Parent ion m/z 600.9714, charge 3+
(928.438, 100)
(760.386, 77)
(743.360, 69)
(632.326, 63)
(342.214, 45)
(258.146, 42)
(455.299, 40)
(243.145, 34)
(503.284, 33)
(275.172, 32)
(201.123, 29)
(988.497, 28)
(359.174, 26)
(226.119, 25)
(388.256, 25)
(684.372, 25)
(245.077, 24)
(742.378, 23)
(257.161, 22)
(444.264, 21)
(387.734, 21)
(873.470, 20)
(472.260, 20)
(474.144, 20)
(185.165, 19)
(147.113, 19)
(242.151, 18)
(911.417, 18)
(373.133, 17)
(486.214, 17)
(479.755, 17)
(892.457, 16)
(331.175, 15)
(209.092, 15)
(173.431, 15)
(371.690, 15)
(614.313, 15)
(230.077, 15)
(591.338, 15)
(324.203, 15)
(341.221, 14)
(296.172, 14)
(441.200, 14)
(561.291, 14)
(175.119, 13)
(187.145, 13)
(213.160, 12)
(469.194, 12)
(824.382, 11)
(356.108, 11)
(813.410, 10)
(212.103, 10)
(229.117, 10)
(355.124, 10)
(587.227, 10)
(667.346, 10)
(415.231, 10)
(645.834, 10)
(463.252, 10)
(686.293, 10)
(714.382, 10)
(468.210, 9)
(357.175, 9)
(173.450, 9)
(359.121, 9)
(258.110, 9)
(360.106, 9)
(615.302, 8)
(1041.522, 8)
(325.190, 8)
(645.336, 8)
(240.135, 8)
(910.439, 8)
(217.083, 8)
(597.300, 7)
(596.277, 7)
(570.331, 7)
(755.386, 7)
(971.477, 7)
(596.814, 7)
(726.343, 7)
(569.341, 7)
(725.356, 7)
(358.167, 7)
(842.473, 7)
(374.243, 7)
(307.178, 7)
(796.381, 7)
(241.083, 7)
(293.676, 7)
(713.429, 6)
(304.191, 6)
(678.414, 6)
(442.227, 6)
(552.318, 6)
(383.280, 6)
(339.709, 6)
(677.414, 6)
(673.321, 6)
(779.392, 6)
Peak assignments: [(147.113, "y1"), (275.172, "y2"), (388.256, "y3"), (503.284, "y4"), (632.326, "y5"), (760.386, "y6"), (873.470, "y7"), (988.497, "y8"), (243.145, "b2"), (342.214, "b3"), (455.299, "b4"), (569.341, "b5"), (684.372, "b6"), (813.410, "b7"), (928.438, "b8"), (1041.522, "b9"), (257.161, "y2-18"), (258.146, "y2-17"), (614.313, "y5-18"), (615.302, "y5-17"), (742.378, "y6-18"), (743.360, "y6-17"), (371.690, "y6-18(2+)"), (971.477, "y8-17"), (226.119, "b2-17"), (324.203, "b3-18"), (325.190, "b3-17"), (552.318, "b5-17"), (667.346, "b6-17"), (796.381, "b7-17"), (911.417, "b8-17"), (185.165, "int(VL-28)"), (201.123, "int(DI-28)"), (213.160, "int(VL)"), (217.083, "int(DE-28)"), (229.117, "int(DI)"), (230.077, "int(ND)"), (242.151, "int(IQ)"), (245.077, "int(DE)"), (258.110, "int(QE)"), (355.124, "int(QED-18)"), (357.175, "int(DIQ)"), (359.121, "int(NDE)"), (360.106, "int(DED)"), (373.133, "int(QED)"), (442.227, "int(VLND)"), (474.144, "int(NDED)")]
Putative peptide: NKVLNDEDIQEDIQK
Match confidence: 0.99
Other candidates: n/a
Chemical formula: C75H125N21O30 | Theoretical neutral mass: 1799.8901 Da | Bond coverage: 13 of 14 | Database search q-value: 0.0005 | Protein: Protein translocase subunit SecA 2 (secA2, Q183M9) | Taxon: Clostridioides difficile | Measured neutral mass: 1799.892 Da | Stretches of unproven order: N1-K2

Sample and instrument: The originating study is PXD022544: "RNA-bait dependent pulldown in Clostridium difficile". The sample comes from Clostridioides difficile 630. Digestion was done with trypsin. For these measurements the instrument was Orbitrap Fusion and fragmentation was done by HCD.